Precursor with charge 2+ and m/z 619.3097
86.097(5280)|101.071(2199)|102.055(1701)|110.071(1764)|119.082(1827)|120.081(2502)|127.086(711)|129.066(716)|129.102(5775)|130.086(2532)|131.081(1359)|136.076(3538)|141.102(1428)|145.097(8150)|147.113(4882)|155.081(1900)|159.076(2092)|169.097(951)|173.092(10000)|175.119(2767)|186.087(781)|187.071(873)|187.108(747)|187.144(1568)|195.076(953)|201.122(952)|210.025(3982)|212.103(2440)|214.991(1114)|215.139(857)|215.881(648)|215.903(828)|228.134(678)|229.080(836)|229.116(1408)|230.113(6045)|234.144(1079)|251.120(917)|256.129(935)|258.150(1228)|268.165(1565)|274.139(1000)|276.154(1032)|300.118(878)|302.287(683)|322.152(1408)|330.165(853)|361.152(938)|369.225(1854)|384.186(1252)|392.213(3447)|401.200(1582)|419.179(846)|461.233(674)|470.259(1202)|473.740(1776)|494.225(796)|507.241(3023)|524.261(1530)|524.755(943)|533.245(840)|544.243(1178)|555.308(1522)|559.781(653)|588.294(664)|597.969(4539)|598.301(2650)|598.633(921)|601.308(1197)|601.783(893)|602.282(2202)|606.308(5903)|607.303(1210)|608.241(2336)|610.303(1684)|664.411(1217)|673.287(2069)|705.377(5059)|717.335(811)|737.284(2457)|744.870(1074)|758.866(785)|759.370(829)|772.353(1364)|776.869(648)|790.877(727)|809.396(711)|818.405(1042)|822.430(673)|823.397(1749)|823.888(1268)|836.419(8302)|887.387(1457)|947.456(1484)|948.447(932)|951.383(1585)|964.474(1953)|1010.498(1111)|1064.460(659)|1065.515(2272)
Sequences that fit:
1. TATQMVVDGTSK (99%)
Monoisotopic mass: 1236.6020 Da
Error: +2.3 ppm
Explained intensity: 43%
Cleavages seen: 9 of 11
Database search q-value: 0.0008
Protein match: Glyceraldehyde-3-phosphate dehydrogenase (GAP, D7FSU9)
Species: Ectocarpus siliculosus
Observed mass: 1236.605 Da
Termini: one end was not made by the enzyme
Order taken from the database: T1-A2, G9-T10
Fragment annotation:
147.113	y1
234.144	y2
392.213	y4
507.241	y5
606.308	y6
705.377	y7
836.419	y8
964.474	y9
1065.515	y10
173.092	b2
274.139	b3
129.102	y1-H2O
130.086	y1-NH3
588.294	y6-H2O
818.405	y8-H2O
947.456	y9-NH3
473.740	y9-H2O^2
524.261	y10-H2O^2
524.755	y10-NH3^2
559.781	y11-H2O^2
155.081	b2-H2O
256.129	b3-H2O
384.186	b4-H2O
145.097	a2
610.303	p-H2O^2
361.152	internal TQM
101.071	imm. Q

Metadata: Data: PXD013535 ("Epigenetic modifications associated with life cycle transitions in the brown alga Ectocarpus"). The specimen is from Ectocarpus siliculosus. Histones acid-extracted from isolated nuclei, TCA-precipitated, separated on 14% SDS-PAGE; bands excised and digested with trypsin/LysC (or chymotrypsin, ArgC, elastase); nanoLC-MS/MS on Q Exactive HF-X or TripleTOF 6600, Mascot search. Sample details: strain: Ec32; material: histones from isolated nuclei; extract: acid-extracted histones, SDS-PAGE gel band, protease digest. Cleaved with trypsin. Acquisition: HCD on Q Exactive HF-X.